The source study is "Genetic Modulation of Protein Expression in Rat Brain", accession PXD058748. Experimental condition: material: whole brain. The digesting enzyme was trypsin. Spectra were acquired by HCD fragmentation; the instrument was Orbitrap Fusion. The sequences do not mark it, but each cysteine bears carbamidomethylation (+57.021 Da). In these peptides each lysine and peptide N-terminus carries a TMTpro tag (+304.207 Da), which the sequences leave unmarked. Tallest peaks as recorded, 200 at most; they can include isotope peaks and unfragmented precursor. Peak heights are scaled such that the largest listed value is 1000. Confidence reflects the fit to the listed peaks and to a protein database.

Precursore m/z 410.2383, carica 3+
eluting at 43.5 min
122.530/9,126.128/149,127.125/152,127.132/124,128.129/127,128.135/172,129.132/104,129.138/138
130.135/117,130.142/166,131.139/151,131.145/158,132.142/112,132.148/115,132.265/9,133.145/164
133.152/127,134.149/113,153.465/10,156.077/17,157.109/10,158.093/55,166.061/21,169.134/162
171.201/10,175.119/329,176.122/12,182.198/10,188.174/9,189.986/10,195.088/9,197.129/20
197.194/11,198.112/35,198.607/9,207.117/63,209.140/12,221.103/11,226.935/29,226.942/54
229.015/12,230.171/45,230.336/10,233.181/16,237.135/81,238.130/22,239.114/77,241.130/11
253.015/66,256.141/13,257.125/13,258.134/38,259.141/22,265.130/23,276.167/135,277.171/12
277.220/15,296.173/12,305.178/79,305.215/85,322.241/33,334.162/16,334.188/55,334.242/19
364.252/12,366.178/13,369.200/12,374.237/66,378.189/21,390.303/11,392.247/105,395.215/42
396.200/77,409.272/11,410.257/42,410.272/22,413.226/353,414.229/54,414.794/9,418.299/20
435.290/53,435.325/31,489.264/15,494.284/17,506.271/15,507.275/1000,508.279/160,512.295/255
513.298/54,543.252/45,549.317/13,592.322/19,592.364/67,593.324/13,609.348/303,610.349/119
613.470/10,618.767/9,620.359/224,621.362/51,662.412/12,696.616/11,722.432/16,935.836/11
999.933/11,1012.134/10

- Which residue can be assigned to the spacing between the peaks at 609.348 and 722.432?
  Measured gap 113.084 versus residue mass 113.084: a match to leucine or isoleucine (L/I).

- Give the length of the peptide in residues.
  It contains 8 residues.

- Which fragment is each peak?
  m/z 175.119: y1
m/z 276.167: y2
m/z 413.226: y3
m/z 207.117: y3 2+
m/z 512.295: y4
m/z 609.348: y5
m/z 305.178: y5 2+
m/z 722.432: y6
m/z 392.247: b1
m/z 507.275: b2
m/z 620.359: b3
m/z 157.109: y1-H2O
m/z 158.093: y1-NH3
m/z 259.141: y2-NH3
m/z 395.215: y3-H2O
m/z 396.200: y3-NH3
m/z 198.112: y3-H2O 2+
m/z 494.284: y4-H2O
m/z 592.322: y5-NH3
m/z 296.173: y5-H2O 2+
m/z 489.264: b2-H2O
m/z 364.252: a1
m/z 592.364: a3
m/z 169.134: internal PV-CO
m/z 197.129: internal PV
m/z 209.140: internal VH-CO
m/z 221.103: internal HT-H2O
m/z 237.135: internal VH
m/z 239.114: internal HT
m/z 334.188: internal PVH
m/z 305.215: whole tag
m/z 126.128: tag reporter
m/z 127.125: tag reporter
m/z 127.132: tag reporter
m/z 128.129: tag reporter
m/z 128.135: tag reporter
m/z 129.132: tag reporter
m/z 129.138: tag reporter
m/z 130.135: tag reporter
m/z 130.142: tag reporter
m/z 131.139: tag reporter
m/z 131.145: tag reporter
m/z 132.142: tag reporter
m/z 132.148: tag reporter
m/z 133.145: tag reporter
m/z 133.152: tag reporter
m/z 134.149: tag reporter
m/z 176.122: y1 isotope
m/z 277.171: y2 isotope
m/z 414.229: y3 isotope
m/z 508.279: b2 isotope
m/z 513.298: y4 isotope
m/z 593.324: y5-NH3 isotope
m/z 610.349: y5 isotope
m/z 621.362: b3 isotope

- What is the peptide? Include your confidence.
  SDLPVHTR (confidence 0.99)